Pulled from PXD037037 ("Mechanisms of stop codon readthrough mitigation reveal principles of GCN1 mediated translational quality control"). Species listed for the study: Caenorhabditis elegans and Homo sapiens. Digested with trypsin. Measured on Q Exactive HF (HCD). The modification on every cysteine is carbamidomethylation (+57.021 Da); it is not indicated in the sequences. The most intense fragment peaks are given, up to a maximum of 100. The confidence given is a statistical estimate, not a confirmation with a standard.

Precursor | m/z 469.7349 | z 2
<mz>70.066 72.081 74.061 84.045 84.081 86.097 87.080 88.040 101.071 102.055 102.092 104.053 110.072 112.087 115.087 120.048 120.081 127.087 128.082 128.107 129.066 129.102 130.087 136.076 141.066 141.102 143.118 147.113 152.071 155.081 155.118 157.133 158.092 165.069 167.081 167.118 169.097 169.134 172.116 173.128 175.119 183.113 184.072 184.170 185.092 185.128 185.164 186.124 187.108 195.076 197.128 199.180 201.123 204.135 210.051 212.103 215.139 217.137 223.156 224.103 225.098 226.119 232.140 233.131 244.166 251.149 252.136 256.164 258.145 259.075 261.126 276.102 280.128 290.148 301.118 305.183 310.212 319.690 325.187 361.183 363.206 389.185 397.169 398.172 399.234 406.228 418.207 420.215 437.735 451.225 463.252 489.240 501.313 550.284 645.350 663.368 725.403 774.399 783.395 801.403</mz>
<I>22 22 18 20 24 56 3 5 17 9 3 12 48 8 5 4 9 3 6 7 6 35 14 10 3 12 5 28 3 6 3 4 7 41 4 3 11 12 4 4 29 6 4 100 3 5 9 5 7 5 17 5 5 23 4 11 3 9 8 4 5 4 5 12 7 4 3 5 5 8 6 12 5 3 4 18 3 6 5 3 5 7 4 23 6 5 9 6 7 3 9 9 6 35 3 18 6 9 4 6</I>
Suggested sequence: M[Oxidation]QLSGTTGK - 0.99
Theoretical neutral mass: 937.4539 Da; Precursor error: +1.5 ppm; Matched intensity: 38%; Cleavages seen: 7 of 8; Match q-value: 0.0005; Protein match: Mitochondrial 2-oxoglutarate/malate carrier protein (misc-1, P90992); Location: 37-45; Precursor neutral mass: 937.455 Da
Fragment annotation:
74.061 imm. T
84.045 imm. Q-NH3
84.081 imm. K-NH3
86.097 imm. L/I
101.071 imm. Q
104.053 imm. M
120.048 a1+
129.102 y1-H2O+
130.087 y1-NH3+
147.113 y1+
186.124 y2-H2O+
187.108 y2-NH3+
204.135 y2+
212.103 b2-CH4SO+
258.145 internal-LSG
259.075 b2-NH3+
276.102 b2+
305.183 y3+
325.187 b3-CH4SO+
389.185 b3+
406.228 y4+
437.735 parent-CH4SO++
463.252 y5+
550.284 y6+
663.368 y7+
774.399 y8-NH3+